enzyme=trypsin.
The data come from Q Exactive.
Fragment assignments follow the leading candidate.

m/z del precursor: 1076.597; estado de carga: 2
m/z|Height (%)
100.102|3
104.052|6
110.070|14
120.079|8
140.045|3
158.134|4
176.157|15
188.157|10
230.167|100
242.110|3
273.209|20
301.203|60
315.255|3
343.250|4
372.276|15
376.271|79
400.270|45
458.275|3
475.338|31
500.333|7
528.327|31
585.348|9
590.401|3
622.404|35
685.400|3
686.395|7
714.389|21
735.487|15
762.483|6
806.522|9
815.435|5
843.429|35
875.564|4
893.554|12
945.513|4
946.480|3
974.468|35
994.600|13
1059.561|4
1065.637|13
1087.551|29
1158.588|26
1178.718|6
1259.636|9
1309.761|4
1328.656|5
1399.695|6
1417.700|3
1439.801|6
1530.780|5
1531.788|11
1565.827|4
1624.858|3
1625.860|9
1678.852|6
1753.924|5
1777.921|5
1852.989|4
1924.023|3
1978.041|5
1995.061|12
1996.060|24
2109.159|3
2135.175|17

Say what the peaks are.
376.271 = y1 | 475.338 = y2 | 622.404 = y3 | 735.487 = y4 | 806.522 = y5 | 893.554 = y6 | 994.600 = y7 | 1065.637 = y8 | 1178.718 = y9 | 1309.761 = y10 | 1624.858 = y13 | 301.203 = b1 | 400.270 = b2 | 528.327 = b3 | 585.348 = b4 | 714.389 = b5 | 843.429 = b6 | 974.468 = b7 | 1087.551 = b8 | 1158.588 = b9 | 1259.636 = b10 | 1417.700 = b12 | 1530.780 = b13 | 1328.656 = b11-H2O | 1399.695 = b12-H2O | 273.209 = a1 | 372.276 = a2 | 500.333 = a3 | 686.395 = a5 | 815.435 = a6 | 946.480 = a7 | 1059.561 = a8 | 104.052 = Imm-M | 120.079 = Imm-F | 230.167 = tag ion

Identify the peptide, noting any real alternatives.
(+229.16)-AVQGEEMLATSALFVK(+229.16), 99%

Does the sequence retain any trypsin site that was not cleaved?
Zero missed sites.

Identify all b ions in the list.
b1, b2, b3, b4, b5, b6, b7, b8, b9, b10, b12 and b13.

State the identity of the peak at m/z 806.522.
What appears at m/z 806.522 is y5, namely the last 5 residues (ALFVK), charge 1+.

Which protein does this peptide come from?
Uncharacterized protein (NEMVEDRAFT_v1g247335, A7STM9), residues 451 to 466.